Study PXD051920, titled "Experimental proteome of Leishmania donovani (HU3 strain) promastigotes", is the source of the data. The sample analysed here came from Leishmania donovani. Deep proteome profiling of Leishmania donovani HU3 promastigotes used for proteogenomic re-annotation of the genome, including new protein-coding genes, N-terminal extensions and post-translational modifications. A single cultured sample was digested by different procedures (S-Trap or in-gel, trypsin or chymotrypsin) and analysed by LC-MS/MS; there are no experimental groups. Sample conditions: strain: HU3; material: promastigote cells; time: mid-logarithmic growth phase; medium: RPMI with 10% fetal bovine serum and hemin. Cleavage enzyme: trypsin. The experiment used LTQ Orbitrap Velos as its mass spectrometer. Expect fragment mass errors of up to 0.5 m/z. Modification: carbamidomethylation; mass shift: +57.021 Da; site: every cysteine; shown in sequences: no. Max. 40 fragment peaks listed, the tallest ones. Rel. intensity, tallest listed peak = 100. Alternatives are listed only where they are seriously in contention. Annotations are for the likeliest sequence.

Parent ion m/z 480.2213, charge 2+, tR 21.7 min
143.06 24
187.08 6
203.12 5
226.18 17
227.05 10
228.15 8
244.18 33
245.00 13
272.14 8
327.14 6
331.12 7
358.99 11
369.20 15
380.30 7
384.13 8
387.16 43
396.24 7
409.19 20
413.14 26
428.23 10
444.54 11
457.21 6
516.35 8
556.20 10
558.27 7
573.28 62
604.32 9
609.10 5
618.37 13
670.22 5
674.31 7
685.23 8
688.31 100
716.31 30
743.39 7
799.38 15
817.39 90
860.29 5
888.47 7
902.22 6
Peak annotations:
b2 143.06
y2-18 226.18
y2 or a3 244.18
b3 272.14
b4-18 or y3-18 369.20
b4 or y3 387.16
y7^2 409.19
y4 516.35
y5-17 or b6-17 556.20
y5 573.28
y6-18 670.22
y6 688.31
b7 716.31
y7-18 799.38
y7 817.39
y8 888.47
Putative peptide: AAEDGEE[Methyl]PK
Posterior probability: 0.60
Not ruled out: AAEDGE[Methyl]EPK, 0.30
Localization is not certain.
Neutral mass: 958.428 Da